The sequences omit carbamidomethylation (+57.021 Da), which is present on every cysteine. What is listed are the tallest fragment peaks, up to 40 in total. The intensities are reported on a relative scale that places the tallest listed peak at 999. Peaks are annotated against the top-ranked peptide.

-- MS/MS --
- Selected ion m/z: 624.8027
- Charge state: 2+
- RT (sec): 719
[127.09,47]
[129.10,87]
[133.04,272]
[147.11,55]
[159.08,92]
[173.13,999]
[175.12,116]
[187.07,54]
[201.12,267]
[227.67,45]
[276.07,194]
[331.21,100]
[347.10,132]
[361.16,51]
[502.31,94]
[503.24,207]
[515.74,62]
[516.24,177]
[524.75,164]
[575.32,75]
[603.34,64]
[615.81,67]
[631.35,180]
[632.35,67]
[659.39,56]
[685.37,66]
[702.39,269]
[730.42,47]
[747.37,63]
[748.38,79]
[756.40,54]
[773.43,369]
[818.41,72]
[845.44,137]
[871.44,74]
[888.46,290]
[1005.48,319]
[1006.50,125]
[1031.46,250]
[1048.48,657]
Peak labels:
- a(2), 173.13
- y(9), 1048.48
- y(7), 773.43
- y(8), 888.46
- immonium C(cam), 133.04
- y(6), 702.39
- b(2), 201.12
- y(9)-NH3, 1031.46
- internal CD, 276.07
- y(5), 631.35
- y(9)-NH3++, 516.24
- y(9)++, 524.75
- internal CDA, 347.10
- y(1), 175.12
- y(3), 331.21
- y(4), 502.31
- internal DA-CO, 159.08
- y(8)-NH3, 871.44
- y(6)-NH3, 685.37
- y(9)-H2O++, 515.74
- internal DA, 187.07
- y(7)-NH3, 756.40
- b(3), 361.16
Putative IDs:
#1 TVCDAAEK[Carbamyl]GVR (90%)
Elemental formula: C49H85N17O19S; Theoretical neutral mass: 1247.5928 Da; Mass error: -1.6 ppm; Explained intensity: 76%; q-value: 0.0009; Protein match: Perilipin-3 (PLIN3, O60664); Position in protein: 58-68; Species: Homo sapiens; Measured neutral mass: 1247.591 Da; Stretches of unproven order: T1-V2, G9-V10

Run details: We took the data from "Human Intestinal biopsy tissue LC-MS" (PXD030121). Sampled organism(s): Homo sapiens. Conditions of this sample: material: colon biopsy tissue; clinical group: severe ulcerative colitis; treatment: none (no infliximab history). The protease used was trypsin. The mass spectrometer used was Orbitrap Exploris 480, with HCD as the fragmentation method.